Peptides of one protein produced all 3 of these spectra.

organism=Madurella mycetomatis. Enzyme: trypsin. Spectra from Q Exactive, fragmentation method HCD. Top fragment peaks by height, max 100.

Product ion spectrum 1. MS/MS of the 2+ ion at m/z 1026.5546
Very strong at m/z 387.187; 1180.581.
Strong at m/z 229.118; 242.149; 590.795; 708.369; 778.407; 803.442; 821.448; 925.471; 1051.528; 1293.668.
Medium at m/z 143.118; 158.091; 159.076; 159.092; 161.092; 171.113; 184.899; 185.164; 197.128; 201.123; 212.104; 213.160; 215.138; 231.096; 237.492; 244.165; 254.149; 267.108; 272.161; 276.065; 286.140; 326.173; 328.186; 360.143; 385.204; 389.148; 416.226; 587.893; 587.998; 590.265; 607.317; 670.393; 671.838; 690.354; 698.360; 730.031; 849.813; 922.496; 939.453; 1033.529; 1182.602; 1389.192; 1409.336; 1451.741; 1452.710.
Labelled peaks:
161.09: y2
242.15: b2
607.32: b5
708.37: b6
821.45: b7
922.50: b8
1180.58: b10
590.80: b10²⁺
1293.67: b11
1451.74: b13
690.35: b6-H2O
803.44: b7-H2O
1033.53: b9-H2O
143.12: int(GI-CO)
159.08: int(TG)
171.11: int(GI)
185.16: int(IV-CO)
197.13: int(TI-H2O)
201.12: int(VE-CO)
213.16: int(IV)
215.14: int(TI)
229.12: int(VE)
231.10: int(TE)
254.15: int(ITG-H2O)
267.11: int(EH)
272.16: int(ITG)
286.14: int(GID)
328.19: int(DIV)
387.19: int(TGID)
Peptide call: IQVEHTITEEITGIDIVAA (prob. 0.90)

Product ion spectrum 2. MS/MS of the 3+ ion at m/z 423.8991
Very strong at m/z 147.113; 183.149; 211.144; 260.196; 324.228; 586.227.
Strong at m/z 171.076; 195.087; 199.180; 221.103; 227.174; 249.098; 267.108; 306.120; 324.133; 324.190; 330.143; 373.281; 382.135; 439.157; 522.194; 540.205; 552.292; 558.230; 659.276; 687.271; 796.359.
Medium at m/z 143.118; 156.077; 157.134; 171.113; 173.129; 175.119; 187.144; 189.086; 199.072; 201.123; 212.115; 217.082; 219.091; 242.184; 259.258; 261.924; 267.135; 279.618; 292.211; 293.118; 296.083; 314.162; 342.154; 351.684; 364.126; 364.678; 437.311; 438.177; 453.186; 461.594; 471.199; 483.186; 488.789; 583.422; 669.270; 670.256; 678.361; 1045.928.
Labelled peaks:
147.11: y1
260.20: y2
373.28: y3
187.14: y3²⁺
583.42: y5
292.21: y5²⁺
217.08: b2
483.19: b4
540.21: b5
687.27: b6
199.07: b2-H2O
522.19: b5-H2O
669.27: b6-H2O
189.09: a2
659.28: a6
306.12: int(EHG-H2O)
324.13: int(EHG)
324.23: int(PII)
342.15: int(HGF)
364.13: int(DEH-H2O)
382.14: int(DEH)
437.31: int(PIII)
439.16: int(DEHG)
471.20: int(EHGF)
Peptide call: TDEHGFPIIIK (prob. 0.99)

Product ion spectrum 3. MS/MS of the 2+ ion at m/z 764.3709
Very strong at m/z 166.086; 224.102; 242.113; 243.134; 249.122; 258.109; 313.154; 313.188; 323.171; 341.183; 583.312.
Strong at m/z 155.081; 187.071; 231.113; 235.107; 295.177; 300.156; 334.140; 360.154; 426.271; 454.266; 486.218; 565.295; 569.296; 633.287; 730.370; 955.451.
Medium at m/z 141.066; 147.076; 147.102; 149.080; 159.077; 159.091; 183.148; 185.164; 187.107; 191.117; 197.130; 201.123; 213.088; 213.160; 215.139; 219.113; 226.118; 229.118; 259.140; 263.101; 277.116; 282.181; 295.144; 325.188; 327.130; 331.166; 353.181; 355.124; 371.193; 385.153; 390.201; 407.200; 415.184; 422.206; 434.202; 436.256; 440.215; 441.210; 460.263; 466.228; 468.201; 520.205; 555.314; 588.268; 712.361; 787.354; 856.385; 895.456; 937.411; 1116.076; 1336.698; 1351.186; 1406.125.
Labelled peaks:
166.09: y1
313.15: y2
895.46: y8
258.11: b3
371.19: b4
486.22: b5
633.29: b6
787.35: b8
295.14: y2-H2O
353.18: b4-H2O
856.39: b9-H2O
955.45: b10-H2O
224.10: int(PGS-H2O)
242.11: int(PGS)
300.16: int(GEL)
341.18: int(PGSV)
360.15: int(DFP)
390.20: int(LEF)
415.18: int(GELD)
454.27: int(PGSVL)
583.31: int(PGSVLE)
Peptide call: AGELDFPGSVLEFF (prob. 0.99)

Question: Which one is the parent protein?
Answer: Pyruvate carboxylase (MMYC01_202948, A0A175WCZ7).

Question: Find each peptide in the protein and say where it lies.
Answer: TDEHGFPIIIK (187-197), IQVEHTITEEITGIDIVAA (332-350), AGELDFPGSVLEFF (944-957).

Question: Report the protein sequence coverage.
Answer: covered=44; length=1190 residues; coverage=4%